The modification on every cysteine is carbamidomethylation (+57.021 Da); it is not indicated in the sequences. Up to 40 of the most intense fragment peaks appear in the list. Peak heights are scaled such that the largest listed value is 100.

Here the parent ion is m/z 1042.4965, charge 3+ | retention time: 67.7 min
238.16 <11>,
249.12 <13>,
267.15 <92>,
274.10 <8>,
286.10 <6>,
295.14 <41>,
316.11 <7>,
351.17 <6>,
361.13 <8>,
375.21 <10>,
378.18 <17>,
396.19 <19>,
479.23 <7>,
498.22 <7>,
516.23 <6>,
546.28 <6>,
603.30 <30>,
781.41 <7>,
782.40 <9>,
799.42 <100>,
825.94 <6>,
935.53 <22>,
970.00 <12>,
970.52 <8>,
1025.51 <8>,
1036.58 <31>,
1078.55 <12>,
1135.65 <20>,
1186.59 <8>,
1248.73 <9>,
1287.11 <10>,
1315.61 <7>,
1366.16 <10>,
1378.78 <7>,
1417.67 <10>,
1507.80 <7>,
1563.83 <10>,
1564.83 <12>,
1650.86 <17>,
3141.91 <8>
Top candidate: FFTTGSDSESESSLSGEELVTK[+8.0142]PVGGNYGK[+8.0142]
Certainty: 90%
Competing matches: none
Mods: a heavy SILAC label on K22 and a heavy SILAC label on K30
Chemical formula: C122[13C]12H205N29[15N]4O52
Error: -0.6 ppm
Matched intensity: 80%
Neutral mass: 3124.468 Da
Stretches of unproven order: T4-L14, G16-E18, P23-V24, G26-N27, Y28-K30
Peak identities:
238.16 <11> <int. TK[+8.0142]>,
249.12 <13> <int. FT>,
267.15 <92> <a2>,
274.10 <8> <int. SGE>,
286.10 <6> <?>,
295.14 <41> <b2>,
316.11 <7> <int. GEE>,
351.17 <6> <?>,
361.13 <8> <int. TGSD>,
375.21 <10> <y3>,
378.18 <17> <b3-H2O>,
396.19 <19> <b3>,
479.23 <7> <b4-H2O>,
498.22 <7> <?>,
516.23 <6> <?>,
546.28 <6> <y5>,
603.30 <30> <y6>,
781.41 <7> <?>,
782.40 <9> <y8-NH3>,
799.42 <100> <y8>,
825.94 <6> <y16(2+)>,
935.53 <22> <y9>,
970.00 <12> <?>,
970.52 <8> <?>,
1025.51 <8> <y20-NH3(2+)>,
1036.58 <31> <y10>,
1078.55 <12> <?>,
1135.65 <20> <y11>,
1186.59 <8> <?>,
1248.73 <9> <y12>,
1287.11 <10> <?>,
1315.61 <7> <?>,
1366.16 <10> <?>,
1378.78 <7> <?>,
1417.67 <10> <?>,
1507.80 <7> <?>,
1563.83 <10> <y15>,
1564.83 <12> <y15 iso1>,
1650.86 <17> <y16>,
3141.91 <8> <?>

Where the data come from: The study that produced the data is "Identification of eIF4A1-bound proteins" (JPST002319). The biological source of the sample is Homo sapiens. Sample conditions: strain: HEK293; material: cells; extract: streptavidin pulldown; silac mix: light naive cells vs heavy SBP-tagged eIF4A1-expressing cells. Proteolysis: trypsin. The mass spectrometer was Q Exactive.